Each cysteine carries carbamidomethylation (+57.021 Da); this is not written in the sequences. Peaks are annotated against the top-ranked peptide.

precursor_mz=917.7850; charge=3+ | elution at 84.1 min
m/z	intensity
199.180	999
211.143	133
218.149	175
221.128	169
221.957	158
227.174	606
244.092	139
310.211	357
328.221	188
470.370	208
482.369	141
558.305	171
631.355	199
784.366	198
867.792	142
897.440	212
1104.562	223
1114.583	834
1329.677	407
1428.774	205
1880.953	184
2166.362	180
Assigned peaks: 218.149 (y2 +AK), 631.355 (y5 +HYI), 1114.583 (y10), 1329.677 (y12 +SQ), 227.174 (b2 +II), 328.221 (b3 +T), 310.211 (b3-H2O), 199.180 (a2), 244.092 (internal-DQ)
Match: IITFSMANADQMVSQPDVTAHYIAK
Confidence in the match: highly likely
Mods: none
Elemental formula: C121H191N31O38S2
Monoisotopic mass: 2750.3408 Da
Mass error: -2.8 ppm
Matched intensity: 63%
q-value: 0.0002
Protein match: 3-oxoacyl-(Acyl-carrier-protein) reductase (fabG, A0A0K2GHN6)
Residues the ladder does not order: F4-V13, S14-Q15, P16-A20, H21-I23, A24-K25

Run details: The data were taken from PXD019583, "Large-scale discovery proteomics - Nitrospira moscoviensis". Sample source (organism): Nitrospira moscoviensis. Recorded for this sample: run type: fraction series; strain: M-1; genome: NZ_CP011801.1; material: cells; medium: NOB mineral salts medium with nitrite; setting: membrane bioreactor, steady state; extract: soluble protein fraction, high pH reversed-phase fractionated; fraction: high pH fraction 7. Proteins were subjected to digestion with trypsin. Mass spectrometer: Q Exactive.